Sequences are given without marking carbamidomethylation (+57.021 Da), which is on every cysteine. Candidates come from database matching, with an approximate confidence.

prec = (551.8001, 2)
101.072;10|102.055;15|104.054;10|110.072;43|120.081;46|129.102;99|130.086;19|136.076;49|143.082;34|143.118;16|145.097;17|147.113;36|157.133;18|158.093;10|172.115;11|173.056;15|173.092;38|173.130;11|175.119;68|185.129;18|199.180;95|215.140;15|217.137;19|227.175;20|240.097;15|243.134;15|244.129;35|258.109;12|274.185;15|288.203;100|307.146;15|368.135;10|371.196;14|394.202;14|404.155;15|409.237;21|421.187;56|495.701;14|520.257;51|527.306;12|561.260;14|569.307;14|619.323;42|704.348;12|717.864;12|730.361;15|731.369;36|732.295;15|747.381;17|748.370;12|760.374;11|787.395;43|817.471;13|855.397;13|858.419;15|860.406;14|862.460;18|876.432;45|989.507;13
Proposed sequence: ILEQVVNCK
Confidence: 0.99
Calculated mass: 1101.5852 Da
Mass error: +0.4 ppm
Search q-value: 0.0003
Observed mass: 1101.586 Da
Fragment ions: 147.113 y1, 307.146 y2, 421.187 y3, 520.257 y4, 619.323 y5, 747.381 y6, 876.432 y7, 989.507 y8, 227.175 b2, 129.102 y1-H2O, 130.086 y1-NH3, 404.155 y3-NH3, 730.361 y6-NH3, 858.419 y7-H2O, 199.180 a2, 101.072 imm Q, 102.055 imm E

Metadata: The enzyme used for digestion was trypsin. Tandem mass spectra were obtained on Q Exactive.